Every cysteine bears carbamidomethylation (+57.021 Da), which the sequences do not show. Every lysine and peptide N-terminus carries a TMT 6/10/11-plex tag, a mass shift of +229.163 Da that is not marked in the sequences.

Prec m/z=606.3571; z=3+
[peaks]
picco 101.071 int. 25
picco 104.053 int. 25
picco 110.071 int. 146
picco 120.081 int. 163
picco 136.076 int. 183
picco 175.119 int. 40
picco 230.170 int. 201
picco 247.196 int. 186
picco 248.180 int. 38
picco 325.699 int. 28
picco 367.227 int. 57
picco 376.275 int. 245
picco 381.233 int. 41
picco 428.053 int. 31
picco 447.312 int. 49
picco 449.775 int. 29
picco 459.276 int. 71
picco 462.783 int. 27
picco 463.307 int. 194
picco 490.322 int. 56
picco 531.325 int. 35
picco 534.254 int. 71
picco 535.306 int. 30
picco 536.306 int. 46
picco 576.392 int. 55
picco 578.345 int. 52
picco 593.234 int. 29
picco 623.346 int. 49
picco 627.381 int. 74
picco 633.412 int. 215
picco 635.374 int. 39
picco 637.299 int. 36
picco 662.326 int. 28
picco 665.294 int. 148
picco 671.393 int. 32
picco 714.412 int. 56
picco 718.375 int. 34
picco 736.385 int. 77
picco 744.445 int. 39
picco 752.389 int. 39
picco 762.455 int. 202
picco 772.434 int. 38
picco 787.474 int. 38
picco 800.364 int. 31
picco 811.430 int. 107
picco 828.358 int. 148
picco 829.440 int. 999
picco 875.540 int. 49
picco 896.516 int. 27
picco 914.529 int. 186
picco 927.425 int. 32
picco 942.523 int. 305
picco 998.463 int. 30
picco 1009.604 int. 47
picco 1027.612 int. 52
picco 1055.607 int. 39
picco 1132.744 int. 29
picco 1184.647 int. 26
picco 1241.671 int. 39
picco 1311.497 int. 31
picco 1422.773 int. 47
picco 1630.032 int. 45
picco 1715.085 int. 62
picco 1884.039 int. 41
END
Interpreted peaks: 110.071 immonium H, 120.081 immonium F, 230.170 tag ion, 376.275 y1+, 463.307 y2+, 490.322 b2+, 576.392 y3+, 627.381 b3+, 633.412 y4+, 714.412 b4+, 744.445 y5-H2O+, 762.455 y5+, 811.430 b5-H2O+, 829.440 b5+, 875.540 y6+, 914.529 a6+, 942.523 b6+, 1027.612 a7+, 1055.607 b7+, 1184.647 b8+, 1241.671 b9+
Leading candidate: LFHSDLIEGLSK, probability 0.99
Elemental formula: C78[13C]8H139N17[15N]2O23 | Calculated monoisotopic mass: 1816.0500 Da | Mass error: -0.3 ppm | Cleavages seen: 10 of 11 | Source protein: Fatty acid 2-hydroxylase (FA2H, Q7L5A8) | Location: 155-166 | Precursor neutral mass: 1816.049 Da | Stretches of unproven order: L1-F2

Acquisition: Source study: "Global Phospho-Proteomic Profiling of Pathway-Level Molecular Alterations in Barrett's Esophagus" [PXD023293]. The sample material stems from Homo sapiens. Recorded for this sample: material: esophageal biopsy; multiplexed: Barrett's esophagus, paired adjacent normal and non-Barrett's control biopsies. Digestion protease: trypsin. The data come from Q Exactive HF-X. The peak lists were processed by MaxQuant, which moves fragments of known charge to their 1+ m/z.